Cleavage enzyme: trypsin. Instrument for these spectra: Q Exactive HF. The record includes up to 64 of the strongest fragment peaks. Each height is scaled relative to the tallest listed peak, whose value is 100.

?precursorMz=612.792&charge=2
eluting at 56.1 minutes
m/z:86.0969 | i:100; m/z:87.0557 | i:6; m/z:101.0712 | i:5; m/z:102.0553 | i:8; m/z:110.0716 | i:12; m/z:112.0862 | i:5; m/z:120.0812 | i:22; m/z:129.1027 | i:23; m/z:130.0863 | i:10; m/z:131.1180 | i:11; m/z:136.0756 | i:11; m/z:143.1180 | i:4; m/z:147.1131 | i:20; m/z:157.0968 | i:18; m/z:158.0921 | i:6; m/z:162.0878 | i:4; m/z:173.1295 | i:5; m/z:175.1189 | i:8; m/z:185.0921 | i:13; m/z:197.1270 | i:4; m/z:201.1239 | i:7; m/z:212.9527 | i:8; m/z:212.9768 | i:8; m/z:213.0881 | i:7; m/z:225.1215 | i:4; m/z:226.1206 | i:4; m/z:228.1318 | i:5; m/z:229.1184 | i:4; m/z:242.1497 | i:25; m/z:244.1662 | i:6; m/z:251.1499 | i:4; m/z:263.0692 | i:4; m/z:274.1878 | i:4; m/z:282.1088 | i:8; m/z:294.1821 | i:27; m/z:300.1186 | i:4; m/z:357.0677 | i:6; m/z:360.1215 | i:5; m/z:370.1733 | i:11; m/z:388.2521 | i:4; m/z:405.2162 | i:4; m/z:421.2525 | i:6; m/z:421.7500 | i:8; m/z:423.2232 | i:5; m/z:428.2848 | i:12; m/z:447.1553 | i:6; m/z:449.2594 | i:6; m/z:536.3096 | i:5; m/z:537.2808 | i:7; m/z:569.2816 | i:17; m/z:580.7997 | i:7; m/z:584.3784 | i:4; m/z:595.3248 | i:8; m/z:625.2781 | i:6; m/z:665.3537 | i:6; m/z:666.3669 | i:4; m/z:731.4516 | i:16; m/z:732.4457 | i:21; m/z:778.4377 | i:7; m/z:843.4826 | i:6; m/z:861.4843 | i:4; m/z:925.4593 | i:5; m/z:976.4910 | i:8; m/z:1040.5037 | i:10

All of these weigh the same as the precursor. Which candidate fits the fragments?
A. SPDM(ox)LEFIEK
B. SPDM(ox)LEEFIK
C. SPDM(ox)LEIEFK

Option C. b and y ions with a match: 10 for A, 10 for B and 12 for C.

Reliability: 0.99
Fragment matches: 86.0969 imm L/I, 294.1821 y2, 129.1027 y1-H2O, 120.0812 imm F, 147.1131 y1, 157.0968 a2, 569.2816 y9++, 185.0921 b2, 130.0863 y1-NH3, 1040.5037 y8, 102.0553 imm E, 282.1088 b3-H2O, 537.2808 y9-CH4SO++, 213.0881 int PD, 778.4377 y6, 580.7997 precursor-CH4SO++, 665.3537 y5, 447.1553 b4, 925.4593 y7, 423.2232 y3, 360.1215 int PDM(ox), 536.3096 y4, 263.0692 int DM(ox), 405.2162 y3-H2O, 300.1186 b3